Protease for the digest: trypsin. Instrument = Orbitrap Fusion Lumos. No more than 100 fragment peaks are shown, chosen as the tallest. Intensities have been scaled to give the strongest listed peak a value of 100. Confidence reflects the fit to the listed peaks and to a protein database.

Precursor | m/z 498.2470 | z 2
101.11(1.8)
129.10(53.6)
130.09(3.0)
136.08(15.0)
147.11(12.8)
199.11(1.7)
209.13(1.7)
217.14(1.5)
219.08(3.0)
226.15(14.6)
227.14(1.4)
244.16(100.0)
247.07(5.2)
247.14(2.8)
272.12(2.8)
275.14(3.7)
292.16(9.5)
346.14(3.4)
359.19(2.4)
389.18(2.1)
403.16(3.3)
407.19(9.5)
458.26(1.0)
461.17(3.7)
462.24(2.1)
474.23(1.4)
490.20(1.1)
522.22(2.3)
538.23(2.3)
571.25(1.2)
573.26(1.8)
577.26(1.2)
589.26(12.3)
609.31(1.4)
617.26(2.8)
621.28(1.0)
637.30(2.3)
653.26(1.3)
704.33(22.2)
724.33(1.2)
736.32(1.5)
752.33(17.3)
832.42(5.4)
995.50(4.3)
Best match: YKDMVDPK 0.99
Mods: none
Precursor error: +0.1 ppm
Share of listed intensity explained: 86%
Bonds covered: 7 of 7
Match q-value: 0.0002
Measured neutral mass: 994.479 Da
Order not shown by the fragments: none
Assigned peaks:
147.11,y1
244.16,y2
359.19,y3
458.26,y4
704.33,y6
832.42,y7
292.16,b2
407.19,b3
538.23,b4
637.30,b5
752.33,b6
129.10,y1-H2O
130.09,y1-NH3
226.15,y2-H2O
227.14,y2-NH3
275.14,b2-NH3
389.18,b3-H2O
609.31,a5
724.33,a6
219.08,int. DM-CO
247.07,int. DM
346.14,int. DMV
461.17,int. DMVD
101.11,imm K
136.08,imm Y